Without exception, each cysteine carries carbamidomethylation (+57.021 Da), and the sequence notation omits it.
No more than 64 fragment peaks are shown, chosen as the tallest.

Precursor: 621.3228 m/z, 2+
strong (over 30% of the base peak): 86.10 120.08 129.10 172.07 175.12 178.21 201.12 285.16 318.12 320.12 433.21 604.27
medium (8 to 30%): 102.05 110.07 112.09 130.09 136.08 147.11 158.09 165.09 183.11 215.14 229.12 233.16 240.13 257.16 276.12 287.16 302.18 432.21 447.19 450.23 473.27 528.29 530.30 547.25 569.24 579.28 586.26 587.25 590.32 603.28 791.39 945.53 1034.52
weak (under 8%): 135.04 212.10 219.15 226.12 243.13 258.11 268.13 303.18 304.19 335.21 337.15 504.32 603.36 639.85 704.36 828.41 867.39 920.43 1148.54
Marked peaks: y1 +R at 175.12 | b2 +[Acetyl]-NY at 320.12 | b3 +I at 433.21 | b4 +N at 547.25 | y1-NH3 at 158.09 | immonium L/I at 86.10 | immonium R-NH3 at 112.09 | immonium Y at 136.08
Top hit: [Acetyl]-NYINLMIYR
Est. probability: 0.99
Alternative assignments: nothing close
Molecular formula: C57H88N14O15S
Theoretical neutral mass: 1240.6274 Da
Error: +2.9 ppm
Explained intensity: 25%
Backbone bonds with an ion: 4 of 8
Observed mass: 1240.631 Da

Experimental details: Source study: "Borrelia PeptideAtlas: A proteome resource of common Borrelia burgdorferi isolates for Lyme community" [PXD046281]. Sample organism: Borreliella burgdorferi. Recorded for this sample: run type: fraction series; strain: B31-5A4; extract: total proteome, high pH reversed-phase fractionation; fraction: fraction 8.